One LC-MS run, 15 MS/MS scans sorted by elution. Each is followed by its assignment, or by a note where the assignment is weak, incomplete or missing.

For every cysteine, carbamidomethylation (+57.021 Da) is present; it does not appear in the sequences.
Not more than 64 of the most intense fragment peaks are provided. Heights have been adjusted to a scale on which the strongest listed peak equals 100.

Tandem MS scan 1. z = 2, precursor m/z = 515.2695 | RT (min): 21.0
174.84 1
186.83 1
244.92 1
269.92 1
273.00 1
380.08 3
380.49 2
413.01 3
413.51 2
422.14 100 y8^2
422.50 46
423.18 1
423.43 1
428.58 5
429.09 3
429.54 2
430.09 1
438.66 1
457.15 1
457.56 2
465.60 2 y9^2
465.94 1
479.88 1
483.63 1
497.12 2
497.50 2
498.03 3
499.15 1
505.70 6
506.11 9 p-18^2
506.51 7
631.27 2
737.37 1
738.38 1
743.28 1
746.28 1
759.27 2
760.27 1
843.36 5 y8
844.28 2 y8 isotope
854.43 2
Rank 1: VSPDGSAQIR (unlikely)

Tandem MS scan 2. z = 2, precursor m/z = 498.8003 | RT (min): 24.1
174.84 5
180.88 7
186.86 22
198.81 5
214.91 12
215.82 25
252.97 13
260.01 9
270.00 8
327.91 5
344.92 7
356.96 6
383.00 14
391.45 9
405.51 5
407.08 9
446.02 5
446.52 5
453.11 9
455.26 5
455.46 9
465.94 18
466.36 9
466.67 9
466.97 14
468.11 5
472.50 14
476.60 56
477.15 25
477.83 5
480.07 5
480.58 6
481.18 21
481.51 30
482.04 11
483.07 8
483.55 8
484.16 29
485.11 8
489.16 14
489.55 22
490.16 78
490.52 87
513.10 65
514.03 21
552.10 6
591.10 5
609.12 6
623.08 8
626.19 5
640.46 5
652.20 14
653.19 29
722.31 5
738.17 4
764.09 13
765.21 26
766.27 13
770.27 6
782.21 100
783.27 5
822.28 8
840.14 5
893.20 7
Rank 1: no confident match

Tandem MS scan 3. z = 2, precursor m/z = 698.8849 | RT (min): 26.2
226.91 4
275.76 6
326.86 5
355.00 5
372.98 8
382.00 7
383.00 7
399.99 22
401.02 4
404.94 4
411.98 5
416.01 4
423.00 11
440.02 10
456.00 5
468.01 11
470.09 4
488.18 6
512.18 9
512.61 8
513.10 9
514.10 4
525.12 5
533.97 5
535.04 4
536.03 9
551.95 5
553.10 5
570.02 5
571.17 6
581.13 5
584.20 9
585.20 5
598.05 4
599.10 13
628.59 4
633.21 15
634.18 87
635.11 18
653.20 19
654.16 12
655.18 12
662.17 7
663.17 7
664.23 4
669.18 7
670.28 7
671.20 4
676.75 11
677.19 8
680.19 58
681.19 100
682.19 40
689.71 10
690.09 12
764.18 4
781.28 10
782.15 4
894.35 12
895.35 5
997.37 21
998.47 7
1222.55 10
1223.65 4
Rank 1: none found

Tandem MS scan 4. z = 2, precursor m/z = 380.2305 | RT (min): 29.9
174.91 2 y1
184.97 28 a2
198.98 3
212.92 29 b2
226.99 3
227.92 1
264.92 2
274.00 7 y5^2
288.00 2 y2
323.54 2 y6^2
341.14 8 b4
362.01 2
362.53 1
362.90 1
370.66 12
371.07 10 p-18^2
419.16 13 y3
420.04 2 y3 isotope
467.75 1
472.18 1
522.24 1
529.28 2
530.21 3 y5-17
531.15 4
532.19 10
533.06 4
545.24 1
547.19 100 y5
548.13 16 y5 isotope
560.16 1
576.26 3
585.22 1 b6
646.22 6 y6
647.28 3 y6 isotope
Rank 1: LVAGMIR (likely)

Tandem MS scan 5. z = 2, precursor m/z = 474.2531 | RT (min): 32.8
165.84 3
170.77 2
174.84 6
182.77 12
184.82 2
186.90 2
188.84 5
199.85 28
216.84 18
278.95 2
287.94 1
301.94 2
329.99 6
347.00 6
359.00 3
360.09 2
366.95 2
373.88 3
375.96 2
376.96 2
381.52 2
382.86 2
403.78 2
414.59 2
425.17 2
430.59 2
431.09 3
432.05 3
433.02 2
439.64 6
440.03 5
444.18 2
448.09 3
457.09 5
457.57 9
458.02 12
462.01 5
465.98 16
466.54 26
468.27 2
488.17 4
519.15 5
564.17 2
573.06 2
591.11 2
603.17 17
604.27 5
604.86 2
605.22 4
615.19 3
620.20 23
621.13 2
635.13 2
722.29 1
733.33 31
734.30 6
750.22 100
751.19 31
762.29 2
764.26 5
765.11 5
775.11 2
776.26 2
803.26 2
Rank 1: unassigned

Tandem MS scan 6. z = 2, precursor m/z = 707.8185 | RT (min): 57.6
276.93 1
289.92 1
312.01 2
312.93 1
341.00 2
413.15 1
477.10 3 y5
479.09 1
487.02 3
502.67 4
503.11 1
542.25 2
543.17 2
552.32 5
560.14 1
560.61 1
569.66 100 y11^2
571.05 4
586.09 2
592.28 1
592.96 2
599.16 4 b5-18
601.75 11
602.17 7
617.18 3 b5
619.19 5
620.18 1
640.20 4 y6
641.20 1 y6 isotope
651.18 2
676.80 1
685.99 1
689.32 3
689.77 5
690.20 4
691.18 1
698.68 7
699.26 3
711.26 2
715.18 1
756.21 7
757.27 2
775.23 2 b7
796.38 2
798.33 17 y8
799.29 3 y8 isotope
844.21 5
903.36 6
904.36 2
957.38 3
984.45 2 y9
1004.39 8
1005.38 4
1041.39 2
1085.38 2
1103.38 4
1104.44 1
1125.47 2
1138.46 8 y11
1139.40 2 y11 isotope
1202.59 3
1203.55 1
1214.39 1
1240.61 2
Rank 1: EFPGWSAYSEGGK (probable)
Modified residues: none
Formula: C65H87N15O21
Calculated monoisotopic mass: 1413.6201 Da

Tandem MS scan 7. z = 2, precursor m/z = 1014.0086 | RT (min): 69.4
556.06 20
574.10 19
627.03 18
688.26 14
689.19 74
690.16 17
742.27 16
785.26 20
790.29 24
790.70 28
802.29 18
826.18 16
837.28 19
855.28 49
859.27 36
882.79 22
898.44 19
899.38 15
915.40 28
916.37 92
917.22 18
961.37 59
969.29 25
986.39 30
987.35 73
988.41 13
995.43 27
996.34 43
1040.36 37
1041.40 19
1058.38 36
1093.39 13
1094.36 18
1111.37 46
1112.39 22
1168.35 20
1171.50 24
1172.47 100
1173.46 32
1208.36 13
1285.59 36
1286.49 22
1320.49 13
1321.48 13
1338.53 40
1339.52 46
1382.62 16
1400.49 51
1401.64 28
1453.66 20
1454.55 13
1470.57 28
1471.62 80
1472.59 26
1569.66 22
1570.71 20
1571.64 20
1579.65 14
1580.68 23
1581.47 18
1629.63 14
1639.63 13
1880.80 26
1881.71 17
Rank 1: no peptide assigned

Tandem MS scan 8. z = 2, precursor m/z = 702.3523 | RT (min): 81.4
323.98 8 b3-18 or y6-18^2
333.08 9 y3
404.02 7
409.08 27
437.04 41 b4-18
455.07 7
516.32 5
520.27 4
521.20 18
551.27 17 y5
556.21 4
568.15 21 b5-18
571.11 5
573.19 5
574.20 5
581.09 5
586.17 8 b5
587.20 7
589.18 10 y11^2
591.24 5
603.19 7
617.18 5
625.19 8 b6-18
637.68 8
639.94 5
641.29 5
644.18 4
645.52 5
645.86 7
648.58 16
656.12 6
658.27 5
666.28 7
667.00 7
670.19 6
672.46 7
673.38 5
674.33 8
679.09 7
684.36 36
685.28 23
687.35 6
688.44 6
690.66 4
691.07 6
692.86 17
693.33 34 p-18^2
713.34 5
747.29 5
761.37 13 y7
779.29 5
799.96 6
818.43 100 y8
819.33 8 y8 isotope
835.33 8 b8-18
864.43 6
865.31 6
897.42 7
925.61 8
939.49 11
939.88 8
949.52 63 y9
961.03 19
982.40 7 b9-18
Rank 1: EPDIMGPIFASAR (confident)
Modified residues: none
Formula: C62H98N16O19S
Calculated monoisotopic mass: 1402.6915 Da

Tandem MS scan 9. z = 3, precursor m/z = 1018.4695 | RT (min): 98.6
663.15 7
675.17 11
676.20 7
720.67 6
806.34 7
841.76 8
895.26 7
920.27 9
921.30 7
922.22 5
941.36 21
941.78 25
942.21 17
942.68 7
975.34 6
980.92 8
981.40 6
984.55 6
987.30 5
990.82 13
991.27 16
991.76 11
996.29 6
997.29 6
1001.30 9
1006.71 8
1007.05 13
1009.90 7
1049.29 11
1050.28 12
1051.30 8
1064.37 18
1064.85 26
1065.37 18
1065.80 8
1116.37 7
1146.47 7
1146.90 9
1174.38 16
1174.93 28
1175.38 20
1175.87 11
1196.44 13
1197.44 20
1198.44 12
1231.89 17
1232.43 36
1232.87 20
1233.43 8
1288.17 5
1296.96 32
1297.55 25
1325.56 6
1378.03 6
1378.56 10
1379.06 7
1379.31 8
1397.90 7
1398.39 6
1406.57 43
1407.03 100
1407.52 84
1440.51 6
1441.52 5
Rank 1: no reliable match

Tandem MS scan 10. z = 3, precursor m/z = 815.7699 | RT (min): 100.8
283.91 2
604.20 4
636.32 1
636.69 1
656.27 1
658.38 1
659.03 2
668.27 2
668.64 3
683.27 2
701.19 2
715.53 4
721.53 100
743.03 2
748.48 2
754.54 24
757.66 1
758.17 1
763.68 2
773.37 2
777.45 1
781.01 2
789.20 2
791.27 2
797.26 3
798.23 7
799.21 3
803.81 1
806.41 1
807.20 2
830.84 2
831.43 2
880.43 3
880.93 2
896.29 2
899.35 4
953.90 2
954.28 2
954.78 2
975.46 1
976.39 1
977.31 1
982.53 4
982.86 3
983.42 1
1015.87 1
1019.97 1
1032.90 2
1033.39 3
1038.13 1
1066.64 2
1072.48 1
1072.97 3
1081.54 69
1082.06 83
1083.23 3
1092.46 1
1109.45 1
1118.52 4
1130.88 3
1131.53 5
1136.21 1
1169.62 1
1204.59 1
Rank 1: not identified

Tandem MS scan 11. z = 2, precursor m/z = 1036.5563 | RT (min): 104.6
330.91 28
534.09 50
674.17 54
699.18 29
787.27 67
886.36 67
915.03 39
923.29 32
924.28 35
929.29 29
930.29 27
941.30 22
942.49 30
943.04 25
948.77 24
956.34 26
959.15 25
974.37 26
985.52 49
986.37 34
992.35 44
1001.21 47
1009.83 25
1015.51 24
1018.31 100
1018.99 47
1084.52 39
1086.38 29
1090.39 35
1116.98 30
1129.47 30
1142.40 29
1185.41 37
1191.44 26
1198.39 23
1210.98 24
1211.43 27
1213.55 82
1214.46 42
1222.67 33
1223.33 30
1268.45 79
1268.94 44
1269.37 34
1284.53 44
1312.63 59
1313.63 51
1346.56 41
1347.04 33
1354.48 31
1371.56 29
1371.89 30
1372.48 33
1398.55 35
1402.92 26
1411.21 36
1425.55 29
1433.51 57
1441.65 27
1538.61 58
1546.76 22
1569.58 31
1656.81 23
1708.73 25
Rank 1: unknown

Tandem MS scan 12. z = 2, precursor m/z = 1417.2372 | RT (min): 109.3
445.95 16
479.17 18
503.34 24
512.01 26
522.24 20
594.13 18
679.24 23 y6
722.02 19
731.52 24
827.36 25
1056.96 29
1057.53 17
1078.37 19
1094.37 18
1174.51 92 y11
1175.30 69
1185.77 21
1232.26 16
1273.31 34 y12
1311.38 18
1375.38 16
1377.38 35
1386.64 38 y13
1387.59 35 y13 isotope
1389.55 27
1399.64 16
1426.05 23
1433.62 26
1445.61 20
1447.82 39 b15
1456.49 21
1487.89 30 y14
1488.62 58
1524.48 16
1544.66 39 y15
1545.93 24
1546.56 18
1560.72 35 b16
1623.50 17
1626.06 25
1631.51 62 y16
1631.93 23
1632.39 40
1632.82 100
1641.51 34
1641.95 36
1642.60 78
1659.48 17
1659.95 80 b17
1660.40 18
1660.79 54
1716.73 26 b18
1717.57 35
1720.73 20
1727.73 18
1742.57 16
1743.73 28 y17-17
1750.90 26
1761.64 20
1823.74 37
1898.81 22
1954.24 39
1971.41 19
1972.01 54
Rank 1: AYGSVTIGNPLESGTLVGPLIDGQAFEK (probable)
Modified residues: none
Formula: C127H201N31O42
Calculated monoisotopic mass: 2832.4545 Da

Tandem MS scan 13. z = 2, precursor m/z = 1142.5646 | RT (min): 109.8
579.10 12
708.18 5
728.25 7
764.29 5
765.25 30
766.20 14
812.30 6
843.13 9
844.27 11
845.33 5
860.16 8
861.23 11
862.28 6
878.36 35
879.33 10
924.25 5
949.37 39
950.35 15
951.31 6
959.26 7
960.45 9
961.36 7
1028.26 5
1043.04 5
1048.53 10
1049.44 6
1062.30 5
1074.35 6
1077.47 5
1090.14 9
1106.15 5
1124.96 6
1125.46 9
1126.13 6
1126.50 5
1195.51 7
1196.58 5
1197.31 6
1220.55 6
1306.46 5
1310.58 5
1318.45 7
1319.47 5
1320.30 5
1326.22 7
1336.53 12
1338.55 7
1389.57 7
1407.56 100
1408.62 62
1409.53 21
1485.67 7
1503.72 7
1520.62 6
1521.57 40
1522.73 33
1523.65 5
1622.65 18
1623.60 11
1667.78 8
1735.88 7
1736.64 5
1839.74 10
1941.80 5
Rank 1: unknown

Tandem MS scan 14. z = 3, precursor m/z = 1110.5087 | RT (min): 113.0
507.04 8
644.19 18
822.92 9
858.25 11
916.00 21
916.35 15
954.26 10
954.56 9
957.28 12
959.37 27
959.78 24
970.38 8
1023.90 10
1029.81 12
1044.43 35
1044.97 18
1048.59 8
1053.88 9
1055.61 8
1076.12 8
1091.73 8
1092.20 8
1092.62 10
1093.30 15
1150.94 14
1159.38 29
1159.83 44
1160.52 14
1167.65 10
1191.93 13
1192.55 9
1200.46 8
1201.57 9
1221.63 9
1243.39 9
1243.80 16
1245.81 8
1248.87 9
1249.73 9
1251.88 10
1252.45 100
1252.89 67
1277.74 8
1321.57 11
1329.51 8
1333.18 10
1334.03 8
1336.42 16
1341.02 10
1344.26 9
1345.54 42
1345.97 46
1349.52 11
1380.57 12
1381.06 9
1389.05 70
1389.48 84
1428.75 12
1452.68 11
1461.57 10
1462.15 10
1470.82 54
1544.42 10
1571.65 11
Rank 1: not identified

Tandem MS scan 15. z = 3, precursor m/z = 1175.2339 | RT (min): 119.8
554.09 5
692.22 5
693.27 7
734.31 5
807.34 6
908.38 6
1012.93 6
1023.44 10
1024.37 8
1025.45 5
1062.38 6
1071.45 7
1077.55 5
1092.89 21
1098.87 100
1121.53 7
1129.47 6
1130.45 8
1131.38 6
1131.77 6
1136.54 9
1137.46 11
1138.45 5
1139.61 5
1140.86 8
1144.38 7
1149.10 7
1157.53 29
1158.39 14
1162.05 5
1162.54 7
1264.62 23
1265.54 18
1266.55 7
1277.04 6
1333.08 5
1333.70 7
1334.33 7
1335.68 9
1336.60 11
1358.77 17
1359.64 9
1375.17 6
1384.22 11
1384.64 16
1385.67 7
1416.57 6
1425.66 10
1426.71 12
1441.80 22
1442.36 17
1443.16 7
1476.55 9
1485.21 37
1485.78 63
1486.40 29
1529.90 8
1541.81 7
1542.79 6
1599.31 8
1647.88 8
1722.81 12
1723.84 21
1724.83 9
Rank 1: not identified

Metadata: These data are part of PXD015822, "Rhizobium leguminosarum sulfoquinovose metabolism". In terms of species, the sample is from Rhizobium cf. leguminosarum. The study examines how Rhizobium leguminosarum metabolises sulfoquinovose by comparing whole-cell proteomes of cultures grown with and without sulfoquinovose. Five biological replicates per growth condition were analysed by label-free quantification. Whole-cell lysates in SDS buffer, acetone precipitation, urea/thiourea resuspension, TCEP reduction, chloroacetamide alkylation, overnight trypsin digestion, C18 StageTip cleanup; label-free DDA on LTQ Orbitrap Elite. Sample conditions: material: whole cell lysate; treatment: sulfoquinovose. Digested with trypsin. Peptides were fragmented with CID and the spectra were recorded on LTQ Orbitrap Elite. Low-resolution MS/MS; allow 0.5 m/z on fragment masses.